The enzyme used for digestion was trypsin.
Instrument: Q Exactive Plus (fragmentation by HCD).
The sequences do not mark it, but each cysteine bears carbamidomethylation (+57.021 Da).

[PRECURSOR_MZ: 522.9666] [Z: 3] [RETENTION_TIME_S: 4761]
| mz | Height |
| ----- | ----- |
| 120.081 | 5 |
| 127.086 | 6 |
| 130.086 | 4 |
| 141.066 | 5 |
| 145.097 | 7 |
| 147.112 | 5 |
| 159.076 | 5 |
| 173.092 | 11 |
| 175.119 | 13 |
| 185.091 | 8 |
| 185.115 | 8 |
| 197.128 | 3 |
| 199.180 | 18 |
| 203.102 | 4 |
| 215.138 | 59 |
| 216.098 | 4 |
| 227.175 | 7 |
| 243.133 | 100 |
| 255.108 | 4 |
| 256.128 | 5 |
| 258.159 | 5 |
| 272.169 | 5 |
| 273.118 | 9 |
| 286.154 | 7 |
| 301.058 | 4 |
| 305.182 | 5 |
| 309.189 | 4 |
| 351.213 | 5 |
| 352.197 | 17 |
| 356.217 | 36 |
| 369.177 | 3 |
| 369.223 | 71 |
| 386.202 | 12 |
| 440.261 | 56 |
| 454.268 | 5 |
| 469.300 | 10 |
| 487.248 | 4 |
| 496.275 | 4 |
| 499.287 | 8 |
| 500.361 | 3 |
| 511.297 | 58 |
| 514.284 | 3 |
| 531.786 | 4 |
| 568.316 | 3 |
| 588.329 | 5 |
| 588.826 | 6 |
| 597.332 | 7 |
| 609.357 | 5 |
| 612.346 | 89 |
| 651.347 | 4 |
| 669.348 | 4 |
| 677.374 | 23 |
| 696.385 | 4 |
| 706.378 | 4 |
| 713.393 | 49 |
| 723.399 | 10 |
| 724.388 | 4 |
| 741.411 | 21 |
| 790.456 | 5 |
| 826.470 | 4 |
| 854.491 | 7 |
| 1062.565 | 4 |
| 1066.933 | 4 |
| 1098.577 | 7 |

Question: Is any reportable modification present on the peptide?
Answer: No reportable modification.

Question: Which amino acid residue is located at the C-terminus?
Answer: R, arginine.

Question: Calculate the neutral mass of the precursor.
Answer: 1565.878 Da, i.e. (m/z − 1.00728) × 3.

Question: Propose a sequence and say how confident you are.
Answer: {"IELIGTNLTTAAPPR": "very strong, 99%"}

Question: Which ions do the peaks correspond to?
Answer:
y1 175.119
y2 272.169
y3 369.223
y3²⁺ 185.115
y4 440.261
y5 511.297
y6 612.346
y7 713.393
y8 826.470
y11 1098.577
b2 243.133
b3 356.217
b4 469.300
b7 741.411
b8 854.491
y3-H2O 351.213
y3-NH3 352.197
y12-H2O²⁺ 597.332
b6-H2O 609.357
b7-H2O 723.399
b7-NH3 724.388
a2 215.138
GT-H2O internal 141.066
TA-CO internal 145.097
GT internal 159.076
TA internal 173.092
TT-H2O internal 185.091
LI-CO internal 199.180
TT internal 203.102
TN internal 216.098
LI internal 227.175
GTN-H2O internal 255.108
GTN internal 273.118
IGTN internal 386.202

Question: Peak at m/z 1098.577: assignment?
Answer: The peak at m/z 1098.577 is y11: the last 11 residues (GTNLTTAAPPR), charge 1+.

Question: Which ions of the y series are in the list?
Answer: y1, y2, y3, y4, y5, y6, y7, y8 and y11.

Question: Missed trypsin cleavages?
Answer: It has none.